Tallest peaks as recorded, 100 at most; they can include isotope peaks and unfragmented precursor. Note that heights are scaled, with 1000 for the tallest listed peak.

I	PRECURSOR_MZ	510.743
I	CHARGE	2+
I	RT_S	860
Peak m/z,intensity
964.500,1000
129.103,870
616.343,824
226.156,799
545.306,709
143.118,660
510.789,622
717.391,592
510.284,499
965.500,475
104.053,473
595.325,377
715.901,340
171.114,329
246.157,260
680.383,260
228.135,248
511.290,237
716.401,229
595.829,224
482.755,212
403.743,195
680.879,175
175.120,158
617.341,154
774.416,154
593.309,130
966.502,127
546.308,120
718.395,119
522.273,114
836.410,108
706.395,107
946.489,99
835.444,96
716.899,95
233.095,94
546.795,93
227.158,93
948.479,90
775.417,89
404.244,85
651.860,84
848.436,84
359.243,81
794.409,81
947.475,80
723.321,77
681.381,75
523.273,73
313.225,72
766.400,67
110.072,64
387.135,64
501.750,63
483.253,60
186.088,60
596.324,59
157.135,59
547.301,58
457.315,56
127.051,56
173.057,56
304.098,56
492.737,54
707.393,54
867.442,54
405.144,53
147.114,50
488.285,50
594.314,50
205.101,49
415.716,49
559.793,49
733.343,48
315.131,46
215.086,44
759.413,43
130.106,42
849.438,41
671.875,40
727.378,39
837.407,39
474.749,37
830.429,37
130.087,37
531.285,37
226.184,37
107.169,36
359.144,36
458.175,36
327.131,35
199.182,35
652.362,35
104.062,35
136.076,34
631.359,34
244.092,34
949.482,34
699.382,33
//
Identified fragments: 104.053 is imm M, 173.057 is b2+, 175.120 is y1+, 246.157 is y2+, 304.098 is b3+, 359.243 is y3+, 387.135 is b4-H2O+, 405.144 is b4+, 415.716 is y8-H2O++, 458.175 is b5-H2O+, 488.285 is y4+, 545.306 is y5+, 546.308 is y5+ M+1, 616.343 is y6+, 699.382 is y7-H2O+, 717.391 is y7+, 718.395 is y7+ M+1, 830.429 is y8-H2O+, 848.436 is y8+, 849.438 is y8+ M+1
Rank 1: GDMTAGEIAR
Match confidence: 0.99
Competing matches: none
Mods: none
Theoretical neutral mass: 1019.4706 Da
Bond coverage: 8 of 9
From protein: Transcriptional regulator, ArsR family (SAMN02745219_01814, A0A1M6GSE6)
Order not fixed by the main ion series: G1-D2

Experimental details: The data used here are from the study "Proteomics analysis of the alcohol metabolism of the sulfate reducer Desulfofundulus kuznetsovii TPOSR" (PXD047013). organism=Desulfofundulus sp. TPOSR. Sample details: strain: TPOSR (DSM 110707); genome: GCF_011393055.1; material: cells; treatment: lactate (20 mM) as electron donor; time: mid-exponential phase. Digest: trypsin. Acquisition details: instrument Orbitrap Exploris 480, fragmentation HCD.